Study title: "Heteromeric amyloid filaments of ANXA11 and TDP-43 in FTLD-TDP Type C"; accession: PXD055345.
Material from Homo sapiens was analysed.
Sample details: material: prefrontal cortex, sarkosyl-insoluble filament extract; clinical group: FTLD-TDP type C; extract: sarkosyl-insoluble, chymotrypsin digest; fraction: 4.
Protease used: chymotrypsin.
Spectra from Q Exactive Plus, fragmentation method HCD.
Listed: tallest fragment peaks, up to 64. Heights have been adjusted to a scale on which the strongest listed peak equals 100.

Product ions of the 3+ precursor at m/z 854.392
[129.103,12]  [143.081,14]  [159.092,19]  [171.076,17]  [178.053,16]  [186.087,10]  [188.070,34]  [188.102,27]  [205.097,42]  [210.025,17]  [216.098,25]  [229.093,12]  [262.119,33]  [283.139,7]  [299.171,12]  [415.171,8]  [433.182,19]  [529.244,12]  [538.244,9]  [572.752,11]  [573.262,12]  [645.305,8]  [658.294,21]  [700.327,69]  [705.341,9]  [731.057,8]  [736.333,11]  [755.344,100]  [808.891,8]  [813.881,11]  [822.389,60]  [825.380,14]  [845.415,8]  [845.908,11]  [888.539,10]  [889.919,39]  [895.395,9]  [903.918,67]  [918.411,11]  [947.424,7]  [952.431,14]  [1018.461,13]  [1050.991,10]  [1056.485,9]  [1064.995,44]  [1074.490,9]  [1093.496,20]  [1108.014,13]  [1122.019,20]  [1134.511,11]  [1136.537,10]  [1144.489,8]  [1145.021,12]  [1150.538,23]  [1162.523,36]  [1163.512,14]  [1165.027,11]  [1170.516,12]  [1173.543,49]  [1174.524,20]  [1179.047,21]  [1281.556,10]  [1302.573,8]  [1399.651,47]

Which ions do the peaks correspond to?
* 205.097 = y_1
* 262.119 = y_2
* 433.182 = y_5
* 658.294 = y_7
* 755.344 = y_8
* 918.411 = y_9
* 1399.651 = y_14
* 700.327 = y_14++
* 1145.021 = y_23++
* 1173.543 = y_24++
* 216.098 = b_2
* 736.333 = b_7
* 1018.461 = b_10
* 538.244 = b_11++
* 1162.523 = b_12
* 822.389 = b_17++
* 903.918 = b_18++
* 952.431 = b_19++
* 1064.995 = b_21++
* 1093.496 = b_22++
* 1122.019 = b_23++
* 1150.538 = b_24++
* 1179.047 = b_25++
* 1108.014 = y_22-NH3++
* 1165.027 = y_24-NH3++
* 529.244 = b_11-H2O++
* 572.752 = b_12-H2O++
* 813.881 = b_17-NH3++
* 895.395 = b_18-NH3++
* 1056.485 = b_21-NH3++
* 1170.516 = b_25-NH3++
* 188.102 = a_2
* 186.087 = int GQ
* 229.093 = int GGN
* 283.139 = int PGQ
* 645.305 = int PGGNRY
* 159.092 = W immonium

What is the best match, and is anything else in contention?
NTGGSRYPGQGSPGGNRYPPQGGGGW [99%]

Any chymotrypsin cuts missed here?
No missed sites.

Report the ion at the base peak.
For m/z 755.344, the assignment is y_8: the last 8 residues (PPQGGGGW), charge 1+.

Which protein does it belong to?
Major prion protein (PRNP, P04156), residues 32 to 57.